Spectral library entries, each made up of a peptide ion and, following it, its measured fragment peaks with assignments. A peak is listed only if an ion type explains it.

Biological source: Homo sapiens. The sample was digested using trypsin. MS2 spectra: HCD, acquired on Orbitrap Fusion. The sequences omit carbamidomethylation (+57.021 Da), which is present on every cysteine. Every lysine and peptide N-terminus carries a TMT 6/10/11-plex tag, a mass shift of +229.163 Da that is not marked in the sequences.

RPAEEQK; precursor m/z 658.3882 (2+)
230.169 : 0.85 <whole tag>
376.274 : 0.19 <y1>
386.270 : 0.74 <b1>
465.757 : 0.04 <y6^2+>
487.309 : 0.04 <y2-NH3>
504.333 : 0.22 <y2>
633.376 : 0.17 <y3>
649.875 : 1.00 <parent-NH3^2+>
655.409 : 0.04 <a4>
666.379 : 0.05 <b4-NH3>
683.404 : 0.09 <b4>
762.418 : 0.07 <y4>
784.450 : 0.06 <a5>
795.416 : 0.06 <b5-NH3>
812.448 : 0.16 <b5>
833.455 : 0.09 <y5>
912.497 : 0.08 <y6-H2O>
923.478 : 0.05 <b6-NH3>
930.507 : 0.95 <y6>
940.508 : 0.08 <b6>
Probability: 0.99

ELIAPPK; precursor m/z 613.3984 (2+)
230.170 : 1.00 <whole tag>
331.216 : 0.20 <a1>
359.211 : 0.59 <b1>
376.275 : 0.87 <y1>
444.301 : 0.14 <a2>
472.295 : 0.60 <b2>
473.327 : 0.33 <y2>
557.387 : 0.11 <a3>
570.379 : 0.96 <y3>
585.379 : 0.55 <b3>
628.424 : 0.05 <a4>
641.416 : 0.38 <y4>
656.416 : 0.53 <b4>
754.497 : 0.07 <y5>
867.583 : 0.06 <y6>
Probability: 0.99

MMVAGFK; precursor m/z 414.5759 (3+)
120.080 : 0.94 <immonium F>
230.169 : 0.37 <whole tag>
262.173 : 0.03 <y2^2+>
333.213 : 0.12 <a1>
359.247 : 0.02 <y1-NH3>
361.210 : 0.67 <b1>
376.274 : 1.00 <y1>
464.254 : 0.16 <a2>
492.249 : 0.89 <b2>
523.342 : 0.20 <y2>
562.356 : 0.02 <y3-H2O>
563.325 : 0.17 <a3>
580.364 : 0.43 <y3>
591.318 : 0.41 <b3>
651.398 : 0.13 <y4>
662.359 : 0.10 <b4>
719.381 : 0.10 <b5>
Probability: 0.99

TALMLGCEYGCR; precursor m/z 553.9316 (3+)
133.042 : 0.21 <immonium C(cam)>
136.075 : 0.26 <immonium Y>
143.117 : 0.02 <int. LG-CO>
158.092 : 0.09 <y1-NH3>
171.113 : 0.03 <int. LG>
175.118 : 0.28 <y1>
190.064 : 0.04 <int. GC-CO>
218.059 : 0.12 <int. GC>
230.170 : 0.29 <whole tag>
262.085 : 0.04 <int. CE-CO>
290.080 : 0.05 <int. CE>
318.122 : 0.07 <y2-NH3>
331.216 : 0.09 <b1>
335.149 : 0.03 <y2>
347.099 : 0.05 <int. GCE>
374.261 : 0.05 <a2>
375.143 : 0.07 <y3-NH3>
384.244 : 0.02 <b2-H2O>
392.170 : 0.22 <y3>
402.254 : 0.45 <b2>
487.343 : 0.13 <a3>
515.338 : 1.00 <b3>
538.206 : 0.05 <y4-NH3>
618.383 : 0.09 <a4>
646.377 : 0.70 <b4>
666.261 : 0.06 <y5-H2O>
684.274 : 0.21 <y5>
759.459 : 0.07 <b5>
816.481 : 0.07 <b6>
844.303 : 0.11 <y6>
901.326 : 0.31 <y7>
1014.404 : 0.07 <y8>
Probability: 0.99